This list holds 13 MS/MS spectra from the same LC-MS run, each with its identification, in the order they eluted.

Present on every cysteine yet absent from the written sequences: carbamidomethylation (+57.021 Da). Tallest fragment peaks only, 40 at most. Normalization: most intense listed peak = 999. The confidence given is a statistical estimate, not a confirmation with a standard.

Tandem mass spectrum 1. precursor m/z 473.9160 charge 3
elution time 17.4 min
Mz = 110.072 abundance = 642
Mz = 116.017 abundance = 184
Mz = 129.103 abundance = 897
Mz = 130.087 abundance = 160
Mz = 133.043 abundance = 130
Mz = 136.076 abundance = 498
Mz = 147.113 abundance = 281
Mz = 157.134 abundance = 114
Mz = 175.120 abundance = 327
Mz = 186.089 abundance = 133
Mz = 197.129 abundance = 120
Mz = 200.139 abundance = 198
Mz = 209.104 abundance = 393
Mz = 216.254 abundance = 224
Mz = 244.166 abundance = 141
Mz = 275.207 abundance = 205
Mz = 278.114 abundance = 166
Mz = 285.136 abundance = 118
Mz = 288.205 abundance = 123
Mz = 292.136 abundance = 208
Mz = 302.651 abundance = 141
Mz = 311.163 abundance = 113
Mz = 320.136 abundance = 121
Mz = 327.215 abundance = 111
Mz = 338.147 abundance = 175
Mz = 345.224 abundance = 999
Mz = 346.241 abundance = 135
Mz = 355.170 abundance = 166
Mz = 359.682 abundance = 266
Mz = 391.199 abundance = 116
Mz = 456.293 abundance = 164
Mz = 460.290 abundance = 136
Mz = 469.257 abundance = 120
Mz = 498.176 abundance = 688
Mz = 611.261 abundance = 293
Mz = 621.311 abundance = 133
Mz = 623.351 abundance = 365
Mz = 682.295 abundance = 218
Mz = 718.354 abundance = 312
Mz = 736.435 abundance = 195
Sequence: HAECIAIYNAKK via the M+2 peak (99%)
Calculated mass: 1416.7184 Da
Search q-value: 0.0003
Explained peaks: 147.113: y1, 275.207: y2, 346.241: y3, 460.290: y4, 623.351: y5, 736.435: y6, 209.104: b2, 338.147: b3, 498.176: b4, 611.261: b5, 682.295: b6, 129.103: y1-H2O, 130.087: y1-NH3, 320.136: b3-H2O, 186.089: internal NA, 200.139: internal AK, 278.114: internal YN, 391.199: internal IYN, 110.072: immonium H, 133.043: immonium C(cam), 136.076: immonium Y

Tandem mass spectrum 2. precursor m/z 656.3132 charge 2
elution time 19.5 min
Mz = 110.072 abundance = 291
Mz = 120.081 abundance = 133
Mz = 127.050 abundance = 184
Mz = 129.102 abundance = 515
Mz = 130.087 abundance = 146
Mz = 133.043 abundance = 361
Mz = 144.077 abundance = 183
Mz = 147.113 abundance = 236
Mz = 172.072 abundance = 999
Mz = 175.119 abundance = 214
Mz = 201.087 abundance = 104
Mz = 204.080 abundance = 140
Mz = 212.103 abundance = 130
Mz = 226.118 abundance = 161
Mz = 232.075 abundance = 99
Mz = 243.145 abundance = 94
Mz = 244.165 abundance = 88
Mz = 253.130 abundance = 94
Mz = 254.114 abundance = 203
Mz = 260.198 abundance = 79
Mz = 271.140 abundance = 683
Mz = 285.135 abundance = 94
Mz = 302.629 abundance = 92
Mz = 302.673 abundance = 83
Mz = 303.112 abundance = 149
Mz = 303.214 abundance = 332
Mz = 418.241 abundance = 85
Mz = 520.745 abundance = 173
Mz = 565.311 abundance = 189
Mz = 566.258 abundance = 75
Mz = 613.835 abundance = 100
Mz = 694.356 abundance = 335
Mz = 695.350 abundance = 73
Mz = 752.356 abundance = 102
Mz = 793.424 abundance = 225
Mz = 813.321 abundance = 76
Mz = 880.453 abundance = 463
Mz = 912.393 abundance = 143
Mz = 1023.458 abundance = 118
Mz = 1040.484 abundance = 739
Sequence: NGVCSVEFDRK via the M+1 peak (99%)
Calculated mass: 1309.6085 Da
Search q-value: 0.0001
Explained peaks: 147.113: y1, 303.214: y2, 418.241: y3, 565.311: y4, 694.356: y5, 793.424: y6, 880.453: y7, 1040.484: y8, 520.745: y8²⁺, 172.072: b2, 271.140: b3, 129.102: y1-H2O, 130.087: y1-NH3, 1023.458: y8-NH3, 253.130: b3-H2O, 254.114: b3-NH3, 144.077: a2, 243.145: a3, 120.081: immonium F, 133.043: immonium C(cam)

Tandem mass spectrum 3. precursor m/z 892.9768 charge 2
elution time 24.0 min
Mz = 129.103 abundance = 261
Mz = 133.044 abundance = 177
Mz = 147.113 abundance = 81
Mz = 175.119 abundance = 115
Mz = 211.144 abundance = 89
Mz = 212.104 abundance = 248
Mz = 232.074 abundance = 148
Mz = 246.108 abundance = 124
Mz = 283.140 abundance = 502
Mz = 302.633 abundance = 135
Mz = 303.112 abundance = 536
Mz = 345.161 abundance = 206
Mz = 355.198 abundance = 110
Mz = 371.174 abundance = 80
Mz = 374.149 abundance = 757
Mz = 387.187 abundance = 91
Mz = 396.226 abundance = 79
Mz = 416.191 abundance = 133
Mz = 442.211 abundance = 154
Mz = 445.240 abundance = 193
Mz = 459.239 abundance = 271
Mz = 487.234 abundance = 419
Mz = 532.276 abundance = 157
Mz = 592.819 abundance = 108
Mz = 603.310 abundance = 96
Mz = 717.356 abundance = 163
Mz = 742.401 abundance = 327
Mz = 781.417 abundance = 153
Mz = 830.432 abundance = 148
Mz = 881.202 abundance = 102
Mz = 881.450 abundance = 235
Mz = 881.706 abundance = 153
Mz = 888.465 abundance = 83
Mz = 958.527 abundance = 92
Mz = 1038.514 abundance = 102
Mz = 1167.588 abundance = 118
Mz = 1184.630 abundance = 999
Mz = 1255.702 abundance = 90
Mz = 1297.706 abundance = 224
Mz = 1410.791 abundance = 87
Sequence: AACAILPEKINAQQEK via the M+1 peak (99%)
Calculated mass: 1782.9298 Da
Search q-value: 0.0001
Explained peaks: 147.113: y1, 532.276: y4, 603.310: y5, 717.356: y6, 830.432: y7, 958.527: y8, 1184.630: y10, 592.819: y10²⁺, 1297.706: y11, 1410.791: y12, 303.112: b3, 374.149: b4, 487.234: b5, 129.103: y1-H2O, 387.187: y3-NH3, 1167.588: y10-NH3, 459.239: a5, 211.144: internal LP, 232.074: internal AC, 345.161: internal CAI, 355.198: internal PEK, 133.044: immonium C(cam)

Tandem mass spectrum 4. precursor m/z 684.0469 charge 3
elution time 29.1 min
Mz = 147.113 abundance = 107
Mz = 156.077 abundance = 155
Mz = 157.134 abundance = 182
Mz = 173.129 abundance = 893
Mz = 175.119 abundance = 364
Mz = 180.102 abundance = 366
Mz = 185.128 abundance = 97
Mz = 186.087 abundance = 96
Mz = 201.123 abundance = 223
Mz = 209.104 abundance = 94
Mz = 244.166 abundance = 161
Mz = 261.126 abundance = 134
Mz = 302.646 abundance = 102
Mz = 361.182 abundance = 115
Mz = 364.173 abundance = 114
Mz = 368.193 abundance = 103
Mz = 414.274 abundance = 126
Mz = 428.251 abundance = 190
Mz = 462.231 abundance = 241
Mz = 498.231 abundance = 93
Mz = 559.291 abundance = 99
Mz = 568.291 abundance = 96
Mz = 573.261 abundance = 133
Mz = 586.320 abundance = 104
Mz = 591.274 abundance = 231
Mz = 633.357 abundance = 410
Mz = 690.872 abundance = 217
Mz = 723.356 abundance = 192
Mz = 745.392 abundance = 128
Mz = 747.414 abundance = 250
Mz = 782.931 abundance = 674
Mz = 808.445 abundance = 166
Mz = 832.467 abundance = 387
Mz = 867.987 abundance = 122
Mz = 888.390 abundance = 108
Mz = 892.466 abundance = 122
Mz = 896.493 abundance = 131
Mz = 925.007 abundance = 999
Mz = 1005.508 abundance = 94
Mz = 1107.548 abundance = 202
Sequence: SLGGAVAIDLSTRPGVATHAR via the M+1 peak (99%)
Calculated mass: 2048.1127 Da
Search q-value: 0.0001
Explained peaks: 175.119: y1, 808.445: y8, 633.357: y12²⁺, 690.872: y13²⁺, 747.414: y14²⁺, 782.931: y15²⁺, 832.467: y16²⁺, 867.987: y17²⁺, 896.493: y18²⁺, 925.007: y19²⁺, 201.123: b2, 368.193: b5-H2O, 173.129: a2, 157.134: internal AI-CO, 185.128: internal AI, 186.087: internal GGA, 209.104: internal HA

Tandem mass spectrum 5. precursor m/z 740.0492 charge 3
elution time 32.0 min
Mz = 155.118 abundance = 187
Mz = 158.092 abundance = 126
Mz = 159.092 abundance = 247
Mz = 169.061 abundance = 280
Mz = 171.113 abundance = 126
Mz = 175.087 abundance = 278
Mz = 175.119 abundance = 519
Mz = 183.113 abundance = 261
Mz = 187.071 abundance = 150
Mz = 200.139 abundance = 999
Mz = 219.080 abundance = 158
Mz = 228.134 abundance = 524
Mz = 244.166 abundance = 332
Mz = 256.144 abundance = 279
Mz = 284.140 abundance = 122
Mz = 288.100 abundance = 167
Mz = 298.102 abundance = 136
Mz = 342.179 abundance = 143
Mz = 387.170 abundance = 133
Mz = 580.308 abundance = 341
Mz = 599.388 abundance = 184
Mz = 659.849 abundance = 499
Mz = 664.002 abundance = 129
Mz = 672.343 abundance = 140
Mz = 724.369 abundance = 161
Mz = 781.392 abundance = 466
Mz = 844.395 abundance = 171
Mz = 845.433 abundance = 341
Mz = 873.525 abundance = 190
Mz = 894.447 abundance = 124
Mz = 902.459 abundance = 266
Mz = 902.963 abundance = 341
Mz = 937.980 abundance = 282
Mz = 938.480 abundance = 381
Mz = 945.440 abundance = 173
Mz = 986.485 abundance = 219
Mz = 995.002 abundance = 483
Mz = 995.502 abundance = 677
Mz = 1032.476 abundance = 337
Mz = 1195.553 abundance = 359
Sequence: NLNANKNEPLAWRDYLER via the M+2 peak (99%)
Calculated mass: 2215.1134 Da
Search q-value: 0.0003
Explained peaks: 175.119: y1, 580.308: y4, 659.849: y10²⁺, 724.369: y11²⁺, 781.392: y12²⁺, 845.433: y13²⁺, 902.459: y14²⁺, 937.980: y15²⁺, 995.002: y16²⁺, 228.134: b2, 342.179: b3, 158.092: y1-NH3, 986.485: y16-NH3²⁺, 200.139: a2, 159.092: immonium W, 902.963: y14²⁺ isotope, 938.480: y15²⁺ isotope, 995.502: y16²⁺ isotope

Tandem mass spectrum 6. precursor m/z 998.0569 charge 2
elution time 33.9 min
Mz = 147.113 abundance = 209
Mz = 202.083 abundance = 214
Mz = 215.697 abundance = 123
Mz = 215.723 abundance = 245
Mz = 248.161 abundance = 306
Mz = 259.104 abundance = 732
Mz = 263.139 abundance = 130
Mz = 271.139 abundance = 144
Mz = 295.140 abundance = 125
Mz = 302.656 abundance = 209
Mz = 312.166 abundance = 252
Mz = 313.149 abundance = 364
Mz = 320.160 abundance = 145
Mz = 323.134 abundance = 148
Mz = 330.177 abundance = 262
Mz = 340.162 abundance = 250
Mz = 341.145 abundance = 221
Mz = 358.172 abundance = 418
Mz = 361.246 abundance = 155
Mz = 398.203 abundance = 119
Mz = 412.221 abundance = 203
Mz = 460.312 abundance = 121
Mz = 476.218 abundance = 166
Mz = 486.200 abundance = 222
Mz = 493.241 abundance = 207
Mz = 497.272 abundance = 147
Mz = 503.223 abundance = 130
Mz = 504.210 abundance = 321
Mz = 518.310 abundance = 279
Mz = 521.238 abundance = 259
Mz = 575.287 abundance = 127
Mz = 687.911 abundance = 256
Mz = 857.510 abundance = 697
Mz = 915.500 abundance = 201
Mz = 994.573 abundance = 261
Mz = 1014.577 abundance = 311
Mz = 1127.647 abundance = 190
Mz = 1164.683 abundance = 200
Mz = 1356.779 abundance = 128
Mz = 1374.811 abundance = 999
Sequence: SNGVYVPIGIHPSNVVITK via the M+1 peak (99%)
Calculated mass: 1993.0997 Da
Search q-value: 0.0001
Explained peaks: 147.113: y1, 248.161: y2, 361.246: y3, 460.312: y4, 857.510: y8, 994.573: y9, 1164.683: y11, 1374.811: y13, 687.911: y13²⁺, 202.083: b2, 259.104: b3, 358.172: b4, 521.238: b5, 340.162: b4-H2O, 341.145: b4-NH3, 503.223: b5-H2O, 504.210: b5-NH3, 915.500: b18-H2O²⁺, 330.177: a4, 493.241: a5, 263.139: internal VY, 271.139: internal NGV, 320.160: internal GVY, 398.203: internal PSNV, 497.272: internal PSNVV, 518.310: internal PIGIH

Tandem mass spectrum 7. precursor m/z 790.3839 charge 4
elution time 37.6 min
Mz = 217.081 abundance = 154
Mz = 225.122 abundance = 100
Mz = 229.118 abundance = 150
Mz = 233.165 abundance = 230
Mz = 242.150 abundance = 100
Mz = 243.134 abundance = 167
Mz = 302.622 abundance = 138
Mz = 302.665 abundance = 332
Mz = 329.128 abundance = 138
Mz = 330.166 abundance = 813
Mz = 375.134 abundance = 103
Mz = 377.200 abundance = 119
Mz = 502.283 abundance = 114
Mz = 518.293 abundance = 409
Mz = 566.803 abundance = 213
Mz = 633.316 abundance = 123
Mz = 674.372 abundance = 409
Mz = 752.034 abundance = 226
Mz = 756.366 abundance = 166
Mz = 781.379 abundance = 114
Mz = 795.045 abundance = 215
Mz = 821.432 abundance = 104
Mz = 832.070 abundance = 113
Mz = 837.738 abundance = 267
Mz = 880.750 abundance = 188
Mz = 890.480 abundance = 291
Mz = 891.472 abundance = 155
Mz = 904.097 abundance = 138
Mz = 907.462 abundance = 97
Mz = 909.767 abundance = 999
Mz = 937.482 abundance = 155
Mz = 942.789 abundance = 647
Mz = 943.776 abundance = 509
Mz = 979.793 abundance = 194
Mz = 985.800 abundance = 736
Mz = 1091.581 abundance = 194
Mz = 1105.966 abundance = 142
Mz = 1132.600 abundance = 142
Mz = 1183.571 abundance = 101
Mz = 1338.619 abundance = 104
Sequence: SLEVSEQESLQREESYEETIRDLTER via the M+3 peak (90%)
Calculated mass: 3154.4902 Da
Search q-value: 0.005
Explained peaks: 518.293: y4, 633.316: y5, 502.283: y8²⁺, 1132.600: y9, 566.803: y9²⁺, 756.366: y12²⁺, 752.034: y18³⁺, 795.045: y19³⁺, 837.738: y20³⁺, 880.750: y21³⁺, 909.767: y22³⁺, 942.789: y23³⁺, 985.800: y24³⁺, 330.166: b3, 1183.571: y19-NH3²⁺, 217.081: internal SE, 225.122: internal LE-H2O, 229.118: internal EV, 242.150: internal LQ, 243.134: internal LE

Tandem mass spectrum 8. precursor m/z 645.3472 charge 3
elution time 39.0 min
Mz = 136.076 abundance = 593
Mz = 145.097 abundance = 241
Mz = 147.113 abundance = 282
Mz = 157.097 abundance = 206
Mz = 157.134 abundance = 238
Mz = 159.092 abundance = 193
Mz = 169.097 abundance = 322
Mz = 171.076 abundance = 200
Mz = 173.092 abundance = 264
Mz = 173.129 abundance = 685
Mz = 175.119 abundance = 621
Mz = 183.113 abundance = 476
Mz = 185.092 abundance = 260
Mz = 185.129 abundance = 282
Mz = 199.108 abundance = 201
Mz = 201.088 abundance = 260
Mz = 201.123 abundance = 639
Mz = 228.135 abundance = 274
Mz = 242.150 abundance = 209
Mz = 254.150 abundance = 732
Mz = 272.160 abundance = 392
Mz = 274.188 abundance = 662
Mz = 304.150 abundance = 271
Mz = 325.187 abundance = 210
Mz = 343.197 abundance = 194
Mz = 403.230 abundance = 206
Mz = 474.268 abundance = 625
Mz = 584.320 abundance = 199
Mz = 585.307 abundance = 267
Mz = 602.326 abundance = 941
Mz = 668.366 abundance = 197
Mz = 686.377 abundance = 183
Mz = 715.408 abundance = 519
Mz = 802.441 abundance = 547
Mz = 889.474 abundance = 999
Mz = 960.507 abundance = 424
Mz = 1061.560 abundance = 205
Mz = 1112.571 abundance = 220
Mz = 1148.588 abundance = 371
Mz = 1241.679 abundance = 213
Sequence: LSALAETVSTASSLQAEVR via the M+1 peak (99%)
Calculated mass: 1932.0164 Da
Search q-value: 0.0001
Explained peaks: 175.119: y1, 274.188: y2, 403.230: y3, 474.268: y4, 602.326: y5, 715.408: y6, 802.441: y7, 889.474: y8, 960.507: y9, 1061.560: y10, 1148.588: y11, 201.123: b2, 272.160: b3, 686.377: b7, 584.320: y5-H2O, 183.113: b2-H2O, 254.150: b3-H2O, 668.366: b7-H2O, 173.129: a2, 145.097: internal TA-CO, 157.134: internal AL-CO, 173.092: internal TA, 185.129: internal AL, 201.088: internal AE, 242.150: internal LQ, 343.197: internal SALA

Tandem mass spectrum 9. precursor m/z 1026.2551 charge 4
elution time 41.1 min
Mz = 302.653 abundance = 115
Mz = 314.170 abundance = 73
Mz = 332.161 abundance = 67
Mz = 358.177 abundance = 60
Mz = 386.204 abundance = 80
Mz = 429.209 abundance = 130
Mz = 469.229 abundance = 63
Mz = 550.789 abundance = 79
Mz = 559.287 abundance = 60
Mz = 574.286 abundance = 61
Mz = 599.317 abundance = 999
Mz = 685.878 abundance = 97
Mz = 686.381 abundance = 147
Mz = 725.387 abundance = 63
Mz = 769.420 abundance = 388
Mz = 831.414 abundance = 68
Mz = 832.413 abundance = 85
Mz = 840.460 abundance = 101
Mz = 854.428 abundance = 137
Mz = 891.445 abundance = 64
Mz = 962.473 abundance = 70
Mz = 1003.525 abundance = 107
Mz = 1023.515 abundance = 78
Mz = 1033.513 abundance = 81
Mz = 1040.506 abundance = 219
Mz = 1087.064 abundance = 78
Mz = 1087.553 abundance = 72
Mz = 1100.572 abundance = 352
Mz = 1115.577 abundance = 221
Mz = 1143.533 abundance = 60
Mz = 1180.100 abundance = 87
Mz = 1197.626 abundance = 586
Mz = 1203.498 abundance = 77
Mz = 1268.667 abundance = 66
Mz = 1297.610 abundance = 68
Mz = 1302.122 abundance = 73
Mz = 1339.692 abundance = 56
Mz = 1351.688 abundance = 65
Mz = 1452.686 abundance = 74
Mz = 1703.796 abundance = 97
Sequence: KQEPLEEWPTLFDEEGGGSRPPNPAAAPPYAPLTAPDR via the M+1 peak (99%)
Calculated mass: 4099.9916 Da
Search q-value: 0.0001
Explained peaks: 559.287: y5, 769.420: y7, 840.460: y8, 1003.525: y9, 1100.572: y10, 550.789: y10²⁺, 1197.626: y11, 599.317: y11²⁺, 1268.667: y12, 1339.692: y13, 1087.064: y22²⁺, 1115.577: y23²⁺, 1180.100: y24²⁺, 1302.122: y26²⁺, 386.204: b3, 725.387: b6, 854.428: b7, 1040.506: b8, 1351.688: b11, 1143.533: b20²⁺, 1297.610: b23²⁺, 1452.686: b27²⁺, 1033.513: b29³⁺, 332.161: internal PYA, 358.177: internal PPY, 469.229: internal EPLE, 574.286: internal PTLFD

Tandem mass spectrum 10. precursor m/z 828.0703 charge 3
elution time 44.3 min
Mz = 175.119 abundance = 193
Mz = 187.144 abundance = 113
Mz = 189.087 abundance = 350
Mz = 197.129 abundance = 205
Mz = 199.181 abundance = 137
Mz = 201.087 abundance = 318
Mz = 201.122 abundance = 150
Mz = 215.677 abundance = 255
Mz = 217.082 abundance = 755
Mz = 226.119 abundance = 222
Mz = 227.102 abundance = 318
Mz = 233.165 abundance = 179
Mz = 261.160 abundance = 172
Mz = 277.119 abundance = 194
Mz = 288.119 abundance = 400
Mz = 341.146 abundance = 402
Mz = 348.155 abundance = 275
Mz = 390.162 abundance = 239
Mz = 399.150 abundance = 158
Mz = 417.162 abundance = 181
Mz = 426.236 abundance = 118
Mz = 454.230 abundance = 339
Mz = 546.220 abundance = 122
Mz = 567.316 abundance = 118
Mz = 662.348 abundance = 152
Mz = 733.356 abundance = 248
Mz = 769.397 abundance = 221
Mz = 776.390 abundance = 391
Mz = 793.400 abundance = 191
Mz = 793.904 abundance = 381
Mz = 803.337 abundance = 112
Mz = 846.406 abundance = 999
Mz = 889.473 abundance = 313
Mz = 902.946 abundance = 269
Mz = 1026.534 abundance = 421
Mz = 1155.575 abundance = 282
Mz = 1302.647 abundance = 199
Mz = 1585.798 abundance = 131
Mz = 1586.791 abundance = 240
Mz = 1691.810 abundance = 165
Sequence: SEAEFILPEYFEHLNSEAISR via the M+1 peak (99%)
Calculated mass: 2480.1860 Da
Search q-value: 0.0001
Explained peaks: 175.119: y1, 662.348: y6, 776.390: y7, 889.473: y8, 1026.534: y9, 1155.575: y10, 1302.647: y11, 733.356: y12²⁺, 1691.810: y14, 846.406: y14²⁺, 902.946: y15²⁺, 217.082: b2, 288.119: b3, 417.162: b4, 399.150: b4-H2O, 546.220: b5-H2O, 189.087: a2, 201.087: internal EA, 201.122: internal IS, 227.102: internal PE, 233.165: internal FI-CO, 261.160: internal FI, 277.119: internal EF, 348.155: internal AEF, 803.337: internal PEYFEH

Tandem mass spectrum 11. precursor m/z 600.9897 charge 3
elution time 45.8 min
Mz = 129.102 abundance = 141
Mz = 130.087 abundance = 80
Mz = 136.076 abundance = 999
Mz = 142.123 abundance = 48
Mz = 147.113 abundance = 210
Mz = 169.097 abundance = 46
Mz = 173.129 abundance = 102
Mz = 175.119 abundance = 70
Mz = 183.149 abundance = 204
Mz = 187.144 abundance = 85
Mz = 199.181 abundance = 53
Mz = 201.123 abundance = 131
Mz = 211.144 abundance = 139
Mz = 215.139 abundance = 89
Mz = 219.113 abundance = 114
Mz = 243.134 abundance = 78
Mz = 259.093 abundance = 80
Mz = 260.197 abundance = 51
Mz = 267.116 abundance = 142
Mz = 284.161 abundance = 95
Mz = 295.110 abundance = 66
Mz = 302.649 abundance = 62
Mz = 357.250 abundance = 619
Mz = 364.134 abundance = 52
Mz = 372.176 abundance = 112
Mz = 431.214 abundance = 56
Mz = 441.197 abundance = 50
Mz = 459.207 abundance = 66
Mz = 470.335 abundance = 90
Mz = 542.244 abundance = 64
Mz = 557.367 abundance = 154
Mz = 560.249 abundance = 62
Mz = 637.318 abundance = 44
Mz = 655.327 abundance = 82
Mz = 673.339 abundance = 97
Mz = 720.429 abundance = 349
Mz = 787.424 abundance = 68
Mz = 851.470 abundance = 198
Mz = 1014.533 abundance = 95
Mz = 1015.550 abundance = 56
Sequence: ITSLEEIYMYSLPIK via the M+1 peak (99%)
Calculated mass: 1798.9427 Da
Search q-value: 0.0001
Explained peaks: 147.113: y1, 260.197: y2, 357.250: y3, 470.335: y4, 557.367: y5, 720.429: y6, 851.470: y7, 1014.533: y8, 215.139: b2, 673.339: b6, 129.102: y1-H2O, 130.087: y1-NH3, 284.161: b3-H2O, 655.327: b6-H2O, 187.144: a2, 173.129: internal SL-CO, 183.149: internal LP-CO, 201.123: internal SL, 211.144: internal LP, 243.134: internal LE, 259.093: internal EE, 267.116: internal YM-CO, 295.110: internal YM, 372.176: internal LEE, 431.214: internal TSLE, 459.207: internal SLEE, 136.076: immonium Y

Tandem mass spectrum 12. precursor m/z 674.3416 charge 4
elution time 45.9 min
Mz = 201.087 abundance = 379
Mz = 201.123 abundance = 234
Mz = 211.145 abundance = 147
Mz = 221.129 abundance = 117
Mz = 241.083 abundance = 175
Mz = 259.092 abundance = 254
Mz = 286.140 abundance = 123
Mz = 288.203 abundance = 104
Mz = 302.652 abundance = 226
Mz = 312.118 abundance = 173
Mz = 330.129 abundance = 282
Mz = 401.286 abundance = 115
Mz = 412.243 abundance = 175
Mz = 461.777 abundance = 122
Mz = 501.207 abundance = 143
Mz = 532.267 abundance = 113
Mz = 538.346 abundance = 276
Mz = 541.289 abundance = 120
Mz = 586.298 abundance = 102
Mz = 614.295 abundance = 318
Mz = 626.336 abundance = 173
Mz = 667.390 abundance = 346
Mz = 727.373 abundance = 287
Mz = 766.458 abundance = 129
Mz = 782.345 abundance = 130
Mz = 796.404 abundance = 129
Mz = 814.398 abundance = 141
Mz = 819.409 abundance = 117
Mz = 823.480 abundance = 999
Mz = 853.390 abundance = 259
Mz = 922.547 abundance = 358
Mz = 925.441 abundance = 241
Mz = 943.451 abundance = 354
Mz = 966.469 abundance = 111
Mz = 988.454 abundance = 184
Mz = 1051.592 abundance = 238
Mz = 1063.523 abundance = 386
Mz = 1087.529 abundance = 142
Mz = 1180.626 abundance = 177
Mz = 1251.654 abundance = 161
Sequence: TFDHLLSEIGAEEAEEVGVEHLLR via the M+1 peak (99%)
Calculated mass: 2692.3344 Da
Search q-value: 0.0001
Explained peaks: 288.203: y2, 401.286: y3, 538.346: y4, 667.390: y5, 766.458: y6, 823.480: y7, 412.243: y7²⁺, 922.547: y8, 461.777: y8²⁺, 1051.592: y9, 1180.626: y10, 1251.654: y11, 626.336: y11²⁺, 819.409: y15²⁺, 501.207: b4, 614.295: b5, 727.373: b6, 814.398: b7, 943.451: b8, 796.404: b7-H2O, 925.441: b8-H2O, 221.129: a2, 586.298: a5, 201.087: internal AE, 201.123: internal LS, 241.083: internal EE-H2O, 259.092: internal EE, 286.140: internal EVG, 312.118: internal AEE-H2O, 330.129: internal AEE

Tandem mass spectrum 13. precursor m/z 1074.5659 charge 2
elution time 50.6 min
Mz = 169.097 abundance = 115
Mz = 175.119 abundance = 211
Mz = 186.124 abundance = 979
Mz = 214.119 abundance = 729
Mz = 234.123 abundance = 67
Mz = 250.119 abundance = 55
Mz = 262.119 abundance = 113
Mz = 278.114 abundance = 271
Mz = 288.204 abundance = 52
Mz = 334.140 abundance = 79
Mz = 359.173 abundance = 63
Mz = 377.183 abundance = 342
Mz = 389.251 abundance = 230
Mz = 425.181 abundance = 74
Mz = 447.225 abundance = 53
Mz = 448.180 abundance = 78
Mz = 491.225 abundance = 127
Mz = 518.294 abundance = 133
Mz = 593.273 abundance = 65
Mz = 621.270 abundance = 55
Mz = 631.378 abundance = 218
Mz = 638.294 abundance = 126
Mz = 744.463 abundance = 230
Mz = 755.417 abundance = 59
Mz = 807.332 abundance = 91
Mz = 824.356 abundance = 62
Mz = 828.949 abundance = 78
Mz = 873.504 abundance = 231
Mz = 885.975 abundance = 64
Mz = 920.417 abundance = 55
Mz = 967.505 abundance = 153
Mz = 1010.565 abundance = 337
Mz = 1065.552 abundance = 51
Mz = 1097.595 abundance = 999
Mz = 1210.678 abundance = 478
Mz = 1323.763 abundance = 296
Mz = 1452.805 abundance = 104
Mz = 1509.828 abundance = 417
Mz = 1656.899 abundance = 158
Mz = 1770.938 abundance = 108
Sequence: NVYNFGELISHEILETLR via the M+1 peak (99%)
Calculated mass: 2146.1059 Da
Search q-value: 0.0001
Explained peaks: 175.119: y1, 288.204: y2, 389.251: y3, 518.294: y4, 631.378: y5, 744.463: y6, 873.504: y7, 1010.565: y8, 1097.595: y9, 1210.678: y10, 1323.763: y11, 1452.805: y12, 1509.828: y13, 755.417: y13²⁺, 1656.899: y14, 828.949: y14²⁺, 1770.938: y15, 885.975: y15²⁺, 967.505: y16²⁺, 214.119: b2, 377.183: b3, 491.225: b4, 638.294: b5, 824.356: b7, 359.173: b3-H2O, 621.270: b5-NH3, 807.332: b7-NH3, 920.417: b8-NH3, 186.124: a2, 1065.552: prec-NH3²⁺, 234.123: internal NF-CO, 250.119: internal YN-CO, 262.119: internal NF, 278.114: internal YN, 334.140: internal FGE, 425.181: internal YNF, 447.225: internal FGEL, 448.180: internal NFGE

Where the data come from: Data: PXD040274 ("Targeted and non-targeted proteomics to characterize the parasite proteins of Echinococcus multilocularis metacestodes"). The sample is from Echinococcus multilocularis. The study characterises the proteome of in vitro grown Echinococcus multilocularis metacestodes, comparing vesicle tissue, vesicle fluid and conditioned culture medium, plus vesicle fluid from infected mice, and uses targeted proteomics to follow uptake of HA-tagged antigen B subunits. Sample conditions: material: metacestode vesicle tissue; method: nanoLC C18, Q Exactive, data-dependent label-free. Digestion: trypsin. Fragmentation method: HCD.